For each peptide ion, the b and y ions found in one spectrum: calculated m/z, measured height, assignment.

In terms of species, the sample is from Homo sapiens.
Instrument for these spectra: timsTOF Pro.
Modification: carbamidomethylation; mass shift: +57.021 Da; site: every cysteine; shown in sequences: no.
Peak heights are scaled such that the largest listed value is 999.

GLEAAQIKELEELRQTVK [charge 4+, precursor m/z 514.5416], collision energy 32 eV
* 622.846, 999 "y10²⁺"
* 686.893, 649 "y11²⁺"
* 743.435, 824 "y12²⁺"
* 744.473, 682 "y6"
* 807.465, 391 "y13²⁺"
* 873.515, 483 "y7"
* 1002.558, 433 "y8"
* 1115.642, 158 "y9"
* 1182.636, 749 "b11"
* 1244.684, 183 "y10"

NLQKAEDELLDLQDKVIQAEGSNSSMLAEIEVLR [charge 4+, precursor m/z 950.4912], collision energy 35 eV
* 516.314, 534 "y4"
* 629.398, 862 "y5"
* 635.320, 883 "b11²⁺"
* 691.862, 575 "b12²⁺"
* 758.441, 404 "y6"
* 829.478, 397 "y7"
* 877.452, 68 "b15²⁺"
* 942.562, 383 "y8"
* 973.996, 766 "y18²⁺"
* 983.528, 999 "b17²⁺"
* 1041.521, 431 "b9"
* 1047.557, 568 "b18²⁺"
* 1073.602, 370 "y9"
* 1083.076, 329 "b19²⁺"
* 1269.632, 500 "b11"
* 1363.678, 342 "b25²⁺"

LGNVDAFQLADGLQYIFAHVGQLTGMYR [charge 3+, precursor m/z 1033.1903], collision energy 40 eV
* 285.156, 537 "b3"
* 499.251, 999 "b5"
* 526.244, 335 "y4"
* 570.288, 590 "b6"
* 581.295, 831 "y10²⁺"
* 717.357, 657 "b7"
* 828.422, 335 "y14²⁺"
* 845.415, 449 "b8"
* 892.451, 691 "y15²⁺"
* 925.456, 261 "y8"
* 948.993, 523 "y16²⁺"
* 958.499, 550 "b9"
* 977.504, 181 "y17²⁺"
* 1029.536, 74 "b10"
* 1035.017, 349 "y18²⁺"
* 1070.536, 315 "y19²⁺"
* 1127.078, 275 "y20²⁺"
* 1191.107, 429 "y21²⁺"
* 1264.641, 436 "y22²⁺"
* 1300.160, 657 "y23²⁺"
* 1314.669, 369 "b13"
* 1357.673, 490 "y24²⁺"
* 1379.689, 456 "y12"